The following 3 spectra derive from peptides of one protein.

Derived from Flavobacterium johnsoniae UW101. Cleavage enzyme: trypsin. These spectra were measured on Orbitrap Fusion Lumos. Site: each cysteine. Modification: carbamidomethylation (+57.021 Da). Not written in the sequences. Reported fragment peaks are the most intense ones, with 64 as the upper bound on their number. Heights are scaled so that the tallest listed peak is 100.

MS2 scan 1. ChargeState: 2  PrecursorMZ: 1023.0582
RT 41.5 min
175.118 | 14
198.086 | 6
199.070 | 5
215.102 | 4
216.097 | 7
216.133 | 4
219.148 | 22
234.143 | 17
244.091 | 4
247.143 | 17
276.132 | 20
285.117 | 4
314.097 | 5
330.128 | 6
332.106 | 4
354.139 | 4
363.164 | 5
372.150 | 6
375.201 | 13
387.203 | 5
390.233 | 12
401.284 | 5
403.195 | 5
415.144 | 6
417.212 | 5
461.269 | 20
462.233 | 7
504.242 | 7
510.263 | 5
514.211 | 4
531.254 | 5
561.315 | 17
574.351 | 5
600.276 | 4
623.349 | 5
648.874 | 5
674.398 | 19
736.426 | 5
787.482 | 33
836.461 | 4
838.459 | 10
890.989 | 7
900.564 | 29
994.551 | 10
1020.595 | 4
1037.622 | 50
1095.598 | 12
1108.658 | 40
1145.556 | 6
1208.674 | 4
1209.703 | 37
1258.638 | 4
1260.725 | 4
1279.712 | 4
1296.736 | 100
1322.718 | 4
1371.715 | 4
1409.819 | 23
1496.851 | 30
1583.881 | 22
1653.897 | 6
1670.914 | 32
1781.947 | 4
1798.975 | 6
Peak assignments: 175.118 -> y1 +R | 401.284 -> y3 +IL | 561.315 -> y4 +C | 674.398 -> y5 +L | 787.482 -> y6 +L | 900.564 -> y7 +L | 1037.622 -> y8 +H | 1108.658 -> y9 +A | 1209.703 -> y10 +T | 1296.736 -> y11 +S | 648.874 -> y11²⁺ | 1409.819 -> y12 +I | 1496.851 -> y13 +S | 1583.881 -> y14 +S | 1670.914 -> y15 +S | 1798.975 -> y16 +Q | 247.143 -> b2 +VF | 375.201 -> b3 +Q | 462.233 -> b4 +S | 1145.556 -> b11 | 1258.638 -> b12 +L | 1371.715 -> b13 +L | 1020.595 -> y8-NH3 | 1279.712 -> y11-NH3 | 1653.897 -> y15-NH3 | 1781.947 -> y16-NH3 | 890.989 -> y16-H2O²⁺ | 531.254 -> b5-H2O | 219.148 -> a2 | 198.086 -> internal-QS-H2O | 216.097 -> internal-QS | 276.132 -> internal-FQ | 363.164 -> internal-FQS | 387.203 -> internal-LLC
Potential peptides:
#1 VFQSSSISTAHLLLCILR	99%

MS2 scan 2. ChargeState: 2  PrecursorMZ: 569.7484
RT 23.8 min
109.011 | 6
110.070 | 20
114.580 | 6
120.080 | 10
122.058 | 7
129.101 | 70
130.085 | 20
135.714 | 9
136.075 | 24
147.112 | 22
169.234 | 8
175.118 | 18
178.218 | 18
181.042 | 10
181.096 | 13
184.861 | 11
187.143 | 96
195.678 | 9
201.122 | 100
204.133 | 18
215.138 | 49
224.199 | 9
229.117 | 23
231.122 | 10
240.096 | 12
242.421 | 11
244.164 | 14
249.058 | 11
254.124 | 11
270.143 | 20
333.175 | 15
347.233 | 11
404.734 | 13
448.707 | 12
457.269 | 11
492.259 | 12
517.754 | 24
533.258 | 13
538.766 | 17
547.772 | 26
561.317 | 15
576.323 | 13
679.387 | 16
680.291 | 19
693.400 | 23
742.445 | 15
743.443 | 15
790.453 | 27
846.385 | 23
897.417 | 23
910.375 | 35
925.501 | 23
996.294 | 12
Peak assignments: 147.112 -> y1 +K | 204.133 -> y2 +G | 333.175 -> y3 +E | 533.258 -> y5 +AE | 680.291 -> y6 +M[Oxidation] | 910.375 -> y8 +TE | 229.117 -> b2 +DL | 129.101 -> y1-H2O | 130.085 -> y1-NH3 | 846.385 -> y8-CH4SO | 201.122 -> a2
Potential peptides:
#1 DLTEM[Oxidation]AEEGK	99%

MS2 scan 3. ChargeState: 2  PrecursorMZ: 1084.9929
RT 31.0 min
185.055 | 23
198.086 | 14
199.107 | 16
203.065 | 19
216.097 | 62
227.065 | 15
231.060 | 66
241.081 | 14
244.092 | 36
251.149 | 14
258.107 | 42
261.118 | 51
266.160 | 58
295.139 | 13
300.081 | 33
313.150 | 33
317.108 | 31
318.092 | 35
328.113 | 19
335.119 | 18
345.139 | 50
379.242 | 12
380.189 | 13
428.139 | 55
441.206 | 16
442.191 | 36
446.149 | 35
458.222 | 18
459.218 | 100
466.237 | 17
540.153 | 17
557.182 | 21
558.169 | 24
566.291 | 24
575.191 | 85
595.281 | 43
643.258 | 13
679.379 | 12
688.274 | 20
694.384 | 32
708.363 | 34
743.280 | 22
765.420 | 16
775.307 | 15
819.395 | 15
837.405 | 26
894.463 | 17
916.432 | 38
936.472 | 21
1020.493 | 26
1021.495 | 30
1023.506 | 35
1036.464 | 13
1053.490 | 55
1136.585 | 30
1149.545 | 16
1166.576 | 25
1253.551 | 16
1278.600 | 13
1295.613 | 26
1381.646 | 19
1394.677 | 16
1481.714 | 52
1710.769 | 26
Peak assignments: 261.118 -> y2 +NQ | 459.218 -> y4 +PT | 916.432 -> y8 | 1053.490 -> y9 +H | 1166.576 -> y10 +I | 1295.613 -> y11 +E | 1394.677 -> y12 +V | 1481.714 -> y13 +S | 231.060 -> b2 +DD | 318.092 -> b3 +S | 446.149 -> b4 +Q | 575.191 -> b5 +E | 688.274 -> b6 +L | 775.307 -> b7 +S | 1253.551 -> b11 | 1381.646 -> b12 +K | 1710.769 -> b15 +AEE | 244.092 -> y2-NH3 | 345.139 -> y3-NH3 | 441.206 -> y4-H2O | 442.191 -> y4-NH3 | 1036.464 -> y9-NH3 | 1149.545 -> y10-NH3 | 1278.600 -> y11-NH3 | 300.081 -> b3-H2O | 428.139 -> b4-H2O | 557.182 -> b5-H2O | 558.169 -> b5-NH3 | 203.065 -> a2 | 198.086 -> internal-SQ-H2O | 199.107 -> internal-PT | 216.097 -> internal-SQ | 251.149 -> internal-IH | 258.107 -> internal-QE | 266.160 -> internal-HK | 295.139 -> internal-PTN-H2O | 313.150 -> internal-PTN | 379.242 -> internal-IHK | 380.189 -> internal-EIH | 458.222 -> internal-SQEL | 466.237 -> internal-HKAE
Potential peptides:
#1 DDSQELSVEIHKAEEPTNQ	99%

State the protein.
ATPase AAA-2 domain protein (Fjoh_2583, A5FGR7).

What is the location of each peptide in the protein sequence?
VFQSSSISTAHLLLCILR (101-118), DLTEMAEEGK (199-208), DDSQELSVEIHKAEEPTNQ (830-848).

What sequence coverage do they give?
Residue count: 47 covered of 848 total (6%).